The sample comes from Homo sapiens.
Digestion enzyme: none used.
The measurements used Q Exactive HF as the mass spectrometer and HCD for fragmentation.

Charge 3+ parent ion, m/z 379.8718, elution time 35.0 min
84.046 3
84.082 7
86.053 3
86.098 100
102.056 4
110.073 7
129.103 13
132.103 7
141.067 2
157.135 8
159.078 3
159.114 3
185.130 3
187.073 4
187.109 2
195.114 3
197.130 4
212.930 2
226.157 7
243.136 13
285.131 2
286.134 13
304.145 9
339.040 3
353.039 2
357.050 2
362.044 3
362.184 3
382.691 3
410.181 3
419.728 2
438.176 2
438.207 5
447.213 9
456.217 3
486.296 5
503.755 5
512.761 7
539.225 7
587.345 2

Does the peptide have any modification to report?
No.

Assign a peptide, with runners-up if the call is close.
IADNHTPKEL, 0.99

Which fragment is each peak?
E-H2O immonium 84.046
K-NH3 immonium 84.082
L/I immonium 86.098
E immonium 102.056
H immonium 110.073
y1 132.103
a2 157.135
internal-AD-CO 159.078
b2 185.130
internal-AD 187.073
internal-PK 226.157
y2-H2O 243.136
y7++ 419.728
internal-ADNH 438.176
y4 486.296
b9++ 503.755
y9++ 512.761
y5 587.345

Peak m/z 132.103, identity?
At m/z 132.103: y1, corresponding to the last residue (L), charge 1+.